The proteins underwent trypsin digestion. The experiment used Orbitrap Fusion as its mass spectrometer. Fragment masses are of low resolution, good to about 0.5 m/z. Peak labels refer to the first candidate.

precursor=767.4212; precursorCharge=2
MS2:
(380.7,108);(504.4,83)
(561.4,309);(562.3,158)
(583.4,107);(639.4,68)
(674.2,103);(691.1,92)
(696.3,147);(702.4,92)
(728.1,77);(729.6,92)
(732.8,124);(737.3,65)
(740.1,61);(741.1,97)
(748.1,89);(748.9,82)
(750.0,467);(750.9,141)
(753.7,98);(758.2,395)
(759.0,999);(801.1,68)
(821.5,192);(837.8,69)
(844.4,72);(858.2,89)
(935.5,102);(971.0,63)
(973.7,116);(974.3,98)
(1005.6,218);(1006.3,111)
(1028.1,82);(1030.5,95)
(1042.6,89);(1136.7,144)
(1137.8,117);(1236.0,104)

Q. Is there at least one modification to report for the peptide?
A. No, none to report.

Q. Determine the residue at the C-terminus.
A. K = lysine.

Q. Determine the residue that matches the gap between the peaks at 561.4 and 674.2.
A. The step is 112.8; leucine or isoleucine (L/I) has residue mass 113.1 and matches it.

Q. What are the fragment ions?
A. y4 at 504.4 | y5 +G at 561.4 | y6 +L at 674.2 | y7 +F at 821.5 | y9 +AI at 1005.6 | y10 +M at 1136.7 | b9 at 973.7 | b10 +G at 1030.5 | b6-NH3 at 583.4 | b7-NH3 at 696.3 | p-H2O(2+) at 758.2 | y10 isotope at 1137.8

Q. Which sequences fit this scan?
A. QVAVMAIFLGEDLK, probability 99%

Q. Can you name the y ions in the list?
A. y4, y5, y6, y7, y9 and y10.

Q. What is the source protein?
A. Plant heme peroxidase family profile domain-containing protein (KP509_09G055900, A0A8T2U0F1), residues 277 to 290.